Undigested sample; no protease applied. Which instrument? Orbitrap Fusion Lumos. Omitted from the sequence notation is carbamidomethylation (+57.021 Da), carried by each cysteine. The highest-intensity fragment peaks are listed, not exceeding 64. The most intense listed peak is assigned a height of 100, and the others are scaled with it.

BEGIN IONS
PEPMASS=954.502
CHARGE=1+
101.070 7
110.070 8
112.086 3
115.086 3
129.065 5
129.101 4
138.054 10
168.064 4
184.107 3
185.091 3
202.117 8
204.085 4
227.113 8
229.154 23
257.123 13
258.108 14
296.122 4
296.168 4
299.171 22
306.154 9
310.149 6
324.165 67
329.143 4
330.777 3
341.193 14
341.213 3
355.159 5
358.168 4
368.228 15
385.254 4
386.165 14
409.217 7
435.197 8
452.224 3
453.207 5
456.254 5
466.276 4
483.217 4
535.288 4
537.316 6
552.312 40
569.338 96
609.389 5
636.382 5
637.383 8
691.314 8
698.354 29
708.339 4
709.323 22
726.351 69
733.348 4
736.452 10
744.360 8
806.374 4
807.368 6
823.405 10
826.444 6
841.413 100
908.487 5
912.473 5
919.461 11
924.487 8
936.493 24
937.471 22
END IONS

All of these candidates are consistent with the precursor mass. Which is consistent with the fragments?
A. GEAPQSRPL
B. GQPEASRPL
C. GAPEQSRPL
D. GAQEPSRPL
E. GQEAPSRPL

D

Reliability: 0.99
Peak annotations: 229.154 (y2) | 385.254 (y3) | 569.338 (y5) | 826.444 (y7) | 129.065 (b2) | 257.123 (b3) | 386.165 (b4) | 483.217 (b5) | 726.351 (b7) | 823.405 (b8) | 552.312 (y5-NH3) | 708.339 (b7-H2O) | 709.323 (b7-NH3) | 806.374 (b8-NH3) | 101.070 (a2) | 358.168 (a4) | 698.354 (a7) | 936.493 (prec-H2O) | 937.471 (prec-NH3) | 185.091 (internal PS) | 258.108 (internal QE) | 329.143 (internal AQE) | 341.193 (internal PSR) | 355.159 (internal QEP) | 112.086 (immonium R-NH3)